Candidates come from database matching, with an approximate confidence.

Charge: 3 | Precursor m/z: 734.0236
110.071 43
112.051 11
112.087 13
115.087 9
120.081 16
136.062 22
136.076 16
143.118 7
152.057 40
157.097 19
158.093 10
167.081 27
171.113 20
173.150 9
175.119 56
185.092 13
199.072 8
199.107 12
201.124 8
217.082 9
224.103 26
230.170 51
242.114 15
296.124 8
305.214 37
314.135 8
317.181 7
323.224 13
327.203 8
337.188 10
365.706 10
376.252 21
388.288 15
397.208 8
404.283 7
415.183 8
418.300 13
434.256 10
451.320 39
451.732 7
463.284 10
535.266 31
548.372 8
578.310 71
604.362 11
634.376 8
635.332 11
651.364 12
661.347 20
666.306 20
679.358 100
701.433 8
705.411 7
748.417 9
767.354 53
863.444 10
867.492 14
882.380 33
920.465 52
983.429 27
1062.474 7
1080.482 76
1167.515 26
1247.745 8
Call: (tmtpro)-ASDTPSGLSPTDTMGTAMR
Match confidence: 99%
Modifications: a TMTpro tag on the N-terminus; Precursor error: +0.8 ppm; Intensity explained: 66%; Bonds covered: 14 of 18; Protein: RNA polymerase II-associated protein 1 (RPAP1, Q9BWH6); Observed mass: 2199.049 Da; Order taken from the database: P5-S6, G15-M18
Annotation: 679.358 = b4, 1080.482 = y10, 578.310 = b3, 175.119 = y1, 767.354 = y7, 920.465 = b7, 305.214 = tag ion, 882.380 = y8, 535.266 = y5, 983.429 = y9, 167.081 = internal PS-H2O, 224.103 = internal PSG-H2O, 1167.515 = y11, 376.252 = b1, 666.306 = y6, 661.347 = b4-H2O, 171.113 = internal GL, 157.097 = internal PS-CO, 242.114 = internal PSG, 185.092 = internal PS, 112.087 = immonium R-NH3, 199.107 = internal TP, 651.364 = a4, 158.093 = y1-NH3, 863.444 = b6, 463.284 = b2, 217.082 = internal DT, 201.124 = internal LS, 314.135 = internal DTP, 199.072 = internal DT-H2O, 415.183 = internal PTDT, 296.124 = internal DTP-H2O, 1062.474 = y10-H2O, 143.118 = internal GL-CO

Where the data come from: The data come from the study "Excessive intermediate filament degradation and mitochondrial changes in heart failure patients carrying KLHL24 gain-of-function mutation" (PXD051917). The specimen is from Homo sapiens. Peptides were produced with trypsin as the protease. Instrument used: Orbitrap Exploris 480. Fragmentation used: HCD.